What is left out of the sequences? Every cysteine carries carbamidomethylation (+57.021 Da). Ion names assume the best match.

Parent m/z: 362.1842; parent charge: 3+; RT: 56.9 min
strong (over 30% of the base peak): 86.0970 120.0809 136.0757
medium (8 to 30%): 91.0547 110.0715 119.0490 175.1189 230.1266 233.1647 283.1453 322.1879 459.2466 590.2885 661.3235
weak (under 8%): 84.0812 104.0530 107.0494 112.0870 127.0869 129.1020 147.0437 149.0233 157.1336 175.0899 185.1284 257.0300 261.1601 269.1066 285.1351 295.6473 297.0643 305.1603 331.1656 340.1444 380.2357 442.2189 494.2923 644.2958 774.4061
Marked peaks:
mz,ion
86.0970,L/I immonium
104.0530,M immonium
110.0715,H immonium
112.0870,R-NH3 immonium
120.0809,F immonium
136.0757,Y immonium
157.1336,internal LA-CO
175.1189,y1
185.1284,internal LA
230.1266,y3++
233.1647,internal FL-CO
261.1601,internal FL
269.1066,internal MH
283.1453,a2
285.1351,internal HF
295.6473,y4++
305.1603,y2-NH3
322.1879,y2
331.1656,y5++
340.1444,internal AMH
442.2189,y3-NH3
459.2466,y3
590.2885,y4
644.2958,y5-NH3
661.3235,y5
774.4061,y6
Peptide candidates:
  YFLAMHFR | 99%
Modified residues: none; Molecular formula: C53H73N13O10S; Precursor error: -1.5 ppm; Share of listed intensity explained: 89%; Bond coverage: 6 of 7

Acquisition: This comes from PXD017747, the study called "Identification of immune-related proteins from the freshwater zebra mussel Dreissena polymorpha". The sample was taken from Dreissena polymorpha. Proteolytic enzyme: trypsin. Instrument for these spectra: Q Exactive HF.